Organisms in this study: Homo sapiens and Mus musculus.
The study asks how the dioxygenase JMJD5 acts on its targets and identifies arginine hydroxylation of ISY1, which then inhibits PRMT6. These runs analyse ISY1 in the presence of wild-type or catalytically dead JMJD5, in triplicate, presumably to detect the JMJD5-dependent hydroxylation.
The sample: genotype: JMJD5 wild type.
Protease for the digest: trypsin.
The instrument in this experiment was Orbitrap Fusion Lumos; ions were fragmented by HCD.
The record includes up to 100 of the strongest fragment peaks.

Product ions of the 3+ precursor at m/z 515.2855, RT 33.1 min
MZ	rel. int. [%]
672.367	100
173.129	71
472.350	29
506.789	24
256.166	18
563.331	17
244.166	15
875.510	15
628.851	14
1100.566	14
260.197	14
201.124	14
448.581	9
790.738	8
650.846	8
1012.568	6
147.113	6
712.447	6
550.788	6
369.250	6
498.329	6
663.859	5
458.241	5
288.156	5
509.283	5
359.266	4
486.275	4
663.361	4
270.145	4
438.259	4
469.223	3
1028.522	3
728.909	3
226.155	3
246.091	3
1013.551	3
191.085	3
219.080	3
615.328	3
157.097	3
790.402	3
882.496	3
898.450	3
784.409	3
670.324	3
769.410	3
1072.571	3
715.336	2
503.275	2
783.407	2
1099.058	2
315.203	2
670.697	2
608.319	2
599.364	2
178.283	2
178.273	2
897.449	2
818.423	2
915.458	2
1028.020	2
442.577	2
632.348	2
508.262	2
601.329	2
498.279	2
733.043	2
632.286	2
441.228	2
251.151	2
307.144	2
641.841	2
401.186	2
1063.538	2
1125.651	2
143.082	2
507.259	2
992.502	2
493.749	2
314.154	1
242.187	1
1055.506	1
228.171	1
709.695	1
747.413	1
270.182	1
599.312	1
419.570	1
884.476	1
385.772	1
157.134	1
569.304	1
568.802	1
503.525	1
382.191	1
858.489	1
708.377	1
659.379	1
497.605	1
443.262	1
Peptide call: SLSMLHYIRGAAPK
Estimated probability: 0.70
Runners-up: SLSMLHYLRGAAPK (0.30)
Observed mass: 1542.835 Da
Fragment annotation for the leading candidate: int. AA (143.08); y1 (147.11); a2 (173.13); int. SM-CO (191.09); b2 (201.12); int. SM (219.08); y2-H2O (226.16); y2 (244.17); int. LH (251.15); b3-H2O (270.15); b3 (288.16); y3 (315.20); int. MLH (382.19); b4-H2O (401.19); y11^3 (419.57); y8^2 (438.26); y5 (443.26); y12^3 (448.58); int. SMLH (469.22); y13^3 (486.28); y9-NH3^2 (498.28); y9^2 (506.79); prec-H2O^3 (509.28); y10^2 (563.33); y6 (599.36); b11^2 (615.33); y11^2 (628.85); b12-H2O^2 (641.84); b12^2 (650.85); y12-H2O^2 (663.36); y12-NH3^2 (663.86); y12^2 (672.37); y7 (712.45); y13^2 (728.91); y8-NH3 (858.49); y8 (875.51); y9 (1012.57); y10 (1125.65)